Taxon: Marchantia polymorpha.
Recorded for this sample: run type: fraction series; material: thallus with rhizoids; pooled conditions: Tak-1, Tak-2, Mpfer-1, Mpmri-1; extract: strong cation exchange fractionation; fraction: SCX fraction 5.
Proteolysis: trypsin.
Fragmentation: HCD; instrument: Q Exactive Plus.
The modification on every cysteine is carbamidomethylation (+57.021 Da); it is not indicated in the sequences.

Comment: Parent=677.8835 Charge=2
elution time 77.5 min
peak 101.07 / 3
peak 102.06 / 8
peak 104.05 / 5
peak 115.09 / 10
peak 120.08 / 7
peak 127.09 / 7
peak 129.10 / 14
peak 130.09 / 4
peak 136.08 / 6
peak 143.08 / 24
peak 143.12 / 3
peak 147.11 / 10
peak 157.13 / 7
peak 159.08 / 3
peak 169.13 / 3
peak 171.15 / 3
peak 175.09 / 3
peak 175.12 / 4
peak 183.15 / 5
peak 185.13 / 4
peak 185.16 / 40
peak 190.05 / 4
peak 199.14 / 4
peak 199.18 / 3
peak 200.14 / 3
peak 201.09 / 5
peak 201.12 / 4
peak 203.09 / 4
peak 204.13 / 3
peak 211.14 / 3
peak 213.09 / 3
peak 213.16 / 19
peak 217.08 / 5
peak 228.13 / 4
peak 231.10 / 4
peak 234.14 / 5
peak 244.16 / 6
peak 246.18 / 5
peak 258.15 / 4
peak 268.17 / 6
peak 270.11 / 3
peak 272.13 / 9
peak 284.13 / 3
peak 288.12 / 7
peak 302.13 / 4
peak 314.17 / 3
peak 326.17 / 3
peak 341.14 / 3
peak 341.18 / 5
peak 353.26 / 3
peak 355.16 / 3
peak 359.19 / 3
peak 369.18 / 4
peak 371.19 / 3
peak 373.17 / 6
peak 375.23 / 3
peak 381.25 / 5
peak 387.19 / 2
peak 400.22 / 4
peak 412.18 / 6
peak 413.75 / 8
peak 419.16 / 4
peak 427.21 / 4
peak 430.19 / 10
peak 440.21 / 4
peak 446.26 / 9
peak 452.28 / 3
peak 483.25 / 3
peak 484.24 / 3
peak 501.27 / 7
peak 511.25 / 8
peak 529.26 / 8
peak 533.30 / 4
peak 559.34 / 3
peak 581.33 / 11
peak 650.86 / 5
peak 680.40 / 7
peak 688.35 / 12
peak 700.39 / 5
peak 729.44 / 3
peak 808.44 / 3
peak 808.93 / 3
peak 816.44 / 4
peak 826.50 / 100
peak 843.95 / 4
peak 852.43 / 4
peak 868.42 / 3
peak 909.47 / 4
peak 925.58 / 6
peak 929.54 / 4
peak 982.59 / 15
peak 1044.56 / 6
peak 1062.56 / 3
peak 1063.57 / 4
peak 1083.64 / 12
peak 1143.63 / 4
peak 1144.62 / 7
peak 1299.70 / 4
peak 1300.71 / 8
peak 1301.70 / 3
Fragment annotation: 826.50 -> y8, 143.08 -> b2, 982.59 -> y10, 129.10 -> y1-H2O, 1083.64 -> y11, 581.33 -> int. PGLIAE, 147.11 -> y1, 430.19 -> b5, 115.09 -> a2, 446.26 -> y4, 272.13 -> b3, 511.25 -> b6-H2O, 413.75 -> y8^2+, 102.06 -> imm(E), 529.26 -> b6, 501.27 -> a6, 288.12 -> int. ETG, 268.17 -> int. PGL, 925.58 -> y9, 373.17 -> b4, 412.18 -> b5-H2O, 381.25 -> int. PGLI, 246.18 -> y2, 130.09 -> y1-NH3, 258.15 -> int. TGV, 302.13 -> int. AET, 559.34 -> y5, 355.16 -> b4-H2O, 729.44 -> y7, 375.23 -> y3, 270.11 -> int. ETG-H2O, 314.17 -> int. IAE, 452.28 -> int. PGLIA, 284.13 -> int. AET-H2O, 387.19 -> int. ETGV
ID: AAETGVPGLIAEVK
ID confidence: 0.99
Other contenders: none in contention
Modifications: none | Elemental formula: C60H103N15O20 | Calculated monoisotopic mass: 1353.7504 Da | Matched intensity: 51% | Bonds covered: 11 of 13 | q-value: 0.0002 | Order not shown by the fragments: G8-L9
Probably co-isolated: VIMASEVGVVDIKPEEVSK/3 at m/z 677.03, with 213.16 -> b2, 234.14 -> y2, 688.35 -> y6, 816.44 -> y7, 1044.56 -> y9, 1143.63 -> y10